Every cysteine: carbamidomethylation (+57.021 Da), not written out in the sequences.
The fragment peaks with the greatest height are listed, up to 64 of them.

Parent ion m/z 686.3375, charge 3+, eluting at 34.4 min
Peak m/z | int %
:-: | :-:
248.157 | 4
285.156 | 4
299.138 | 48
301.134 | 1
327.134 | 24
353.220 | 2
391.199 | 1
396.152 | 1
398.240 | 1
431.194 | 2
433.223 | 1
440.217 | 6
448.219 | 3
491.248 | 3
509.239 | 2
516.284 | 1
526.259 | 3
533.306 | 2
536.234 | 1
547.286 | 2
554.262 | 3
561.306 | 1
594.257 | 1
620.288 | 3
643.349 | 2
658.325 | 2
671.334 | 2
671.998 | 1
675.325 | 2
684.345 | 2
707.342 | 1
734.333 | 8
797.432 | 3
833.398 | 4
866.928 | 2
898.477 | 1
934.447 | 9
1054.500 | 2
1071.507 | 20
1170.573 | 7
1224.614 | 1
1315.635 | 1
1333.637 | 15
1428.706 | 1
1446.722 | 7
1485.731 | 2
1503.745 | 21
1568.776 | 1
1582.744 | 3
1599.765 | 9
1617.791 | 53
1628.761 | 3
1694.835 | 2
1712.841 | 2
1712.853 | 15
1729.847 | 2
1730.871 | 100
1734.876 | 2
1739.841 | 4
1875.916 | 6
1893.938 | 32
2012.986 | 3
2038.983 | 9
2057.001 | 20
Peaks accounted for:
248.16  y2 +TK
491.25  y5 +GGE
620.29  y6 +E
734.33  y7 +N
833.40  y8 +V
934.45  y9 +T
1071.51  y10 +H
1170.57  y11 +V
1333.64  y12 +Y
1446.72  y13 +L
1503.75  y14 +G
1617.79  y15 +N
1730.87  y16 +L
1893.94  y17 +Y
327.13  b2 +YY
440.22  b3 +L
554.26  b4 +N
1224.61  b10
1315.64  y12-H2O
1428.71  y13-H2O
1485.73  y14-H2O
1599.77  y15-H2O
1712.85  y16-H2O
1875.92  y17-H2O
594.26  b5-NH3
707.34  b6-NH3
299.14  a2
2057.00  prec
285.16  internal LNG
391.20  internal YLN
398.24  internal LNGL
448.22  internal YLNG
Shortlist:
  YYLNGLYVHTVNEGGETK (99%)
Cleavages seen: 14 of 17; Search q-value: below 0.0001; Protein: Beta sliding clamp (dnaN, B8GXP6); Protein's organism: Caulobacter vibrioides; Measured neutral mass: 2055.991 Da; Order taken from the database: G14-E16, T17-K18

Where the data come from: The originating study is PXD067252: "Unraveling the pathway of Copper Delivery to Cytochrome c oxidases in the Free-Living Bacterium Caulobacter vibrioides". Biological source: Caulobacter vibrioides NA1000. The sample: strain: NA1000; material: whole cells. enzyme=trypsin. MS instrument: timsTOF Pro.